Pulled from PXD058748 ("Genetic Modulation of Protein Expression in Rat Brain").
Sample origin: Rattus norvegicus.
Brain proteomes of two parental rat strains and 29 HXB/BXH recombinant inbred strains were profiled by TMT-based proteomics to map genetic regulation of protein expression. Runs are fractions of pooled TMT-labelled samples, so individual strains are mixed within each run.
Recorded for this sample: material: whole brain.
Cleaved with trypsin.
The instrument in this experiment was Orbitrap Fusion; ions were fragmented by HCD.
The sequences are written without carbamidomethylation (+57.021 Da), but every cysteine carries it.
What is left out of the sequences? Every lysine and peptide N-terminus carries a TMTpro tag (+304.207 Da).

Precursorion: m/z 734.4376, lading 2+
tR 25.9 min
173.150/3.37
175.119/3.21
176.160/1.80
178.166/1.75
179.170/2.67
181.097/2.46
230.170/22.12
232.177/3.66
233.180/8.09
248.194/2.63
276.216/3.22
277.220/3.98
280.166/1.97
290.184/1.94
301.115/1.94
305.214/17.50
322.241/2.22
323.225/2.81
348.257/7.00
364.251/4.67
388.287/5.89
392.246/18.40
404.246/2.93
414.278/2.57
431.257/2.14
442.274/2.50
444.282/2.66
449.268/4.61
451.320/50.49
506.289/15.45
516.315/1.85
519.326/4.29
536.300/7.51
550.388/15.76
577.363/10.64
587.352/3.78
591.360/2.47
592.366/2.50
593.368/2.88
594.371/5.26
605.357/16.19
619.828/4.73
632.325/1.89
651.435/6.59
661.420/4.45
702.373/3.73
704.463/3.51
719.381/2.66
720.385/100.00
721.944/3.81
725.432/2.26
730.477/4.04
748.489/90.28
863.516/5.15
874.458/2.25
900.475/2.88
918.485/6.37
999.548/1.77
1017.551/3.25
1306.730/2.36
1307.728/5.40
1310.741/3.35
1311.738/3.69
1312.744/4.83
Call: SGGVDPTVK
Confidence in the match: 99%
Close rivals: none
Mods: only the fixed ones
Chemical formula: C52[13C]14H112N12[15N]4O20
Precursor mass error: +1.1 ppm
Share of listed intensity explained: 70%
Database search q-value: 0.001
Protein's organism: Rattus norvegicus
Measured neutral mass: 1466.861 Da
Order not fixed by the main ion series: none
Labelled peaks: 720.39 b(5), 748.49 y(4), 451.32 y(1), 392.25 b(1), 305.21 whole tag, 605.36 b(4), 550.39 y(2), 506.29 b(3), 577.36 a(4), 651.44 y(3), 918.49 b(7), 863.52 y(5), 364.25 a(1), 449.27 b(2), 730.48 y(4)-H2O, 587.35 b(4)-H2O, 702.37 b(5)-H2O, 1017.55 b(8), 900.48 b(7)-H2O, 725.43 precursor-H2O++, 431.26 b(2)-H2O, 999.55 b(8)-H2O